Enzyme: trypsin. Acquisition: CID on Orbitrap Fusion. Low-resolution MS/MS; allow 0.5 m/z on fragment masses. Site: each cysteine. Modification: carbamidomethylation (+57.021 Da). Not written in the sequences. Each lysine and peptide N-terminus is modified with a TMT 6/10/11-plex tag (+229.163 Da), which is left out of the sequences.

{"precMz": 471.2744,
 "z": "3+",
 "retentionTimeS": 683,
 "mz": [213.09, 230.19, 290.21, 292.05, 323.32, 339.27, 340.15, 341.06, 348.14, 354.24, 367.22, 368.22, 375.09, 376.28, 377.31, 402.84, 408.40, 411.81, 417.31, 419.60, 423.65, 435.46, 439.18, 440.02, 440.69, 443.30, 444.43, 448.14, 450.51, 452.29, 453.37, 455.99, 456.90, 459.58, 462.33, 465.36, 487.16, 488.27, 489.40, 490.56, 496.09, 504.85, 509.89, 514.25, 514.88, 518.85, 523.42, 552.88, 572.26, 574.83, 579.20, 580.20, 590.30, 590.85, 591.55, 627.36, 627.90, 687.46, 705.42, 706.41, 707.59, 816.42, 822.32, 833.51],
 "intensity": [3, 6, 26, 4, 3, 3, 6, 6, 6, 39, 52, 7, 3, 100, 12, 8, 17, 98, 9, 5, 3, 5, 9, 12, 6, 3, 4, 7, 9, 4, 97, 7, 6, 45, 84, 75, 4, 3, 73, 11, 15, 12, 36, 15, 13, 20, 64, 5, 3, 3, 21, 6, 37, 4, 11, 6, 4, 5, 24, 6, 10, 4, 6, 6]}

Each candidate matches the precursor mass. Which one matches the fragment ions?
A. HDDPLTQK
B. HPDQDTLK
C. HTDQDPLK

It's B: HPDQDTLK. Matching b and y ions: 7 for A, 16 for B and 7 for C.

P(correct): 99%
Fragment ions: 376.28 = y1 | 411.81 = b5(2+) | 453.37 = b6-18(2+) | 462.33 = b6(2+) | 465.36 = precursor-18(3+) | 489.40 = y2 | 523.42 = y7(2+) | 367.22 = b1 | 354.24 = b4(2+) | 590.30 = y3 | 509.89 = b7-18(2+) | 290.21 = b3(2+) | 705.42 = y4 | 579.20 = b3 | 518.85 = b7(2+) | 408.40 = y5-18(2+) | 514.25 = y7-18(2+) | 377.31 = y1 isotope | 490.56 = y2 isotope | 417.31 = y5(2+) | 368.22 = b1 isotope | 833.51 = y5 | 580.20 = b3 isotope | 706.41 = y4 isotope | 822.32 = b5 | 687.46 = y4-18 | 339.27 = a1